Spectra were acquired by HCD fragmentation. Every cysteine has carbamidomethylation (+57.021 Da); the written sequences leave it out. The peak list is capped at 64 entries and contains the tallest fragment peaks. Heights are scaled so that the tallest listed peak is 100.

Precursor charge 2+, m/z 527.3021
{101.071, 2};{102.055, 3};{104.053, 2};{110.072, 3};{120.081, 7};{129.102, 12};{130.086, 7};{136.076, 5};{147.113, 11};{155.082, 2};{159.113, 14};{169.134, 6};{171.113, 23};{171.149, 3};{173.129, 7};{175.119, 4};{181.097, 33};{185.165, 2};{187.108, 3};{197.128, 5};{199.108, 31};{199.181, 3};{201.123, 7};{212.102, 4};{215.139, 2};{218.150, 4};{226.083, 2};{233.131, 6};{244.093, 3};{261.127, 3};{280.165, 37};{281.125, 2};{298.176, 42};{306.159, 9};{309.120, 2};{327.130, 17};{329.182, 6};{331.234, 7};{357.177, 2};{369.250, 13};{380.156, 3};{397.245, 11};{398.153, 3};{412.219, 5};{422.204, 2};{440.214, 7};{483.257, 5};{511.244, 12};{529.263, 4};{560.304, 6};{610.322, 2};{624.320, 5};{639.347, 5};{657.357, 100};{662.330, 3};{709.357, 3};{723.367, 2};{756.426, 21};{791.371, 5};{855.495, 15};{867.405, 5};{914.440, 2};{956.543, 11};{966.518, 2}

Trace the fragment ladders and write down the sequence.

Precursor record: m/z 527.3021 | charge 2+ | neutral mass 1052.590 Da.

Reading from the C-terminal end, the y series starts at water plus a proton (19.018):
y1 147.113: +128.095 = K
y2 218.150: +71.037 = A
y3 331.234: +113.084 = L/I
y 560.304: +229.070 = maybe D + N; order not shown
y 657.357: +97.053 = P
y 756.426: +99.069 = V
y 855.495: +99.069 = V
y 956.543: +101.048 = T
From the last y ion to the whole peptide (MH+): 97.05 = P

b-ion ladder, read starting at the N-terminus, from a single proton (1.007):
b2 199.108: +198.101 = maybe P + T; order not shown
b3 298.176: +99.068 = V
b4 397.245: +99.069 = V
b 723.367: +326.122 = perhaps Y + Y
The whole peptide (MH+ - H2O) lies 312.22 above the last b ion, matching perhaps R + R

From these steps alone: PTVVP[229.070 Da]LAK. I and L are not distinguished.

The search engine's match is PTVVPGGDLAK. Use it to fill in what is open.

229.070: GGD, 229.070 by calculation
Its calculated mass is 1052.587 Da, and the precursor gives 1052.590.

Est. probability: 99%
Fragment assignments: 129.10 -> y1-H2O+, 130.09 -> y1-NH3+, 147.11 -> y1+, 155.08 -> int. PG, 169.13 -> int. VP-CO, 171.11 -> a2+, 181.10 -> b2-H2O+, 197.13 -> int. VP, 199.11 -> b2+, 201.12 -> y2-NH3+, 212.10 -> int. PGG, 218.15 -> y2+, 280.17 -> b3-H2O+, 298.18 -> b3+, 327.13 -> int. PGGD, 329.18 -> y7++, 331.23 -> y3+, 357.18 -> int. GDLA, 369.25 -> a4+, 397.25 -> b4+, 440.21 -> int. PGGDL, 560.30 -> y6+, 639.35 -> y7-H2O+, 657.36 -> y7+, 723.37 -> b8+, 756.43 -> y8+, 855.50 -> y9+, 956.54 -> y10+